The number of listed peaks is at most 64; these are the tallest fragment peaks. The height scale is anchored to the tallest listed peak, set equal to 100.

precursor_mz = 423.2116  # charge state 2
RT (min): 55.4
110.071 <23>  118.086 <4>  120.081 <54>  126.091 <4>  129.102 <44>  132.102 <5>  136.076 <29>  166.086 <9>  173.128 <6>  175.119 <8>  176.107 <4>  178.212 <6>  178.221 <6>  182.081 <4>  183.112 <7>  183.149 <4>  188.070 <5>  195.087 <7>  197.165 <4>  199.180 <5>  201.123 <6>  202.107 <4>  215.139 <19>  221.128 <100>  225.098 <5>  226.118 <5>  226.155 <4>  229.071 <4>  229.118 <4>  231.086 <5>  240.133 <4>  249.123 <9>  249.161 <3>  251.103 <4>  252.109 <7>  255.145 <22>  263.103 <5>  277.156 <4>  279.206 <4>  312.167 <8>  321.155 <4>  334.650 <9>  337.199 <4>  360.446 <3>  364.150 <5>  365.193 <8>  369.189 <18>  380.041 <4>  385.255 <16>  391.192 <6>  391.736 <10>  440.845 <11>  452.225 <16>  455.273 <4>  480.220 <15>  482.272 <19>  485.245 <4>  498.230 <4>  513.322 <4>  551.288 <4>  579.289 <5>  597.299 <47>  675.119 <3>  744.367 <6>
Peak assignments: immonium H 110.071; y1 118.086; immonium F 120.081; int GH 195.087; int DL-CO 201.123; a2 221.128; int DL 229.118; b2 249.123; int GGH 252.109; y2 255.145; int FD 263.103; y3 312.167; b3 364.150; int LGGH 365.193; y4 369.189; y5 482.272; y6-H2O 579.289; y6 597.299; y7 744.367
Peptide: TFDLGGHV
Assignment confidence: 99%
PTMs: none
Molecular formula: C38H56N10O12
Error: +0.9 ppm
Matched intensity: 52%
Protein: Small COPII coat GTPase SAR1B (SAR1B, Q9Y6B6)
Protein positions: 73-80
Organism: Homo sapiens
Observed mass: 844.409 Da

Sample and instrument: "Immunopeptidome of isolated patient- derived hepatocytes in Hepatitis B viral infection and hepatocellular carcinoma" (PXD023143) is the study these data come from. The sample was obtained from Homo sapiens. Conditions of this sample: extract: HLA-I bound peptides (immunoprecipitation). The spectra come from peptides that were not subjected to protease digestion. The measurements used Orbitrap Fusion Lumos as the mass spectrometer and HCD for fragmentation.